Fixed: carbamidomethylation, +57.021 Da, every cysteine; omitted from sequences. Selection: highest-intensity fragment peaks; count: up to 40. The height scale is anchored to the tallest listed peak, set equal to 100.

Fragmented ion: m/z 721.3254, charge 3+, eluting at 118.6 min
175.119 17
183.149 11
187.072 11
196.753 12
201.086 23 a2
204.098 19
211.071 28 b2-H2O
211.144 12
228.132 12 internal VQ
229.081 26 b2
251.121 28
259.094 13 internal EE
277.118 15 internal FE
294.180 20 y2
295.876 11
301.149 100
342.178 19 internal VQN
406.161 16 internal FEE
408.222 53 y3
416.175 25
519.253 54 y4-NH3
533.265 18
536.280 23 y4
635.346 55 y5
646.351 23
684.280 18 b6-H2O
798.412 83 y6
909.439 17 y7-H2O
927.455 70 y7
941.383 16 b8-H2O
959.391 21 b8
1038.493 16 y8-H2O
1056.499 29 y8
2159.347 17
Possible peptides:
#1 (ac)-ADETKDEQFEEYVQNFK, favoured
Observed mass: 2160.954 Da

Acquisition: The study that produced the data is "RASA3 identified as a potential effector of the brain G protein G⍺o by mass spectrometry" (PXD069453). Material from Mus musculus was analysed. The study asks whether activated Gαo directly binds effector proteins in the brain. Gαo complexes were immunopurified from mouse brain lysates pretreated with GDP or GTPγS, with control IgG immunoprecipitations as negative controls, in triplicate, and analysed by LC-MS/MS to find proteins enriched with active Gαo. Sample details: material: whole brain lysate immunoprecipitate; treatment: control IgG IP; extract: gel plug in-gel tryptic digest. The peptides result from digestion with trypsin. MS2 spectra: HCD, acquired on Q Exactive Plus.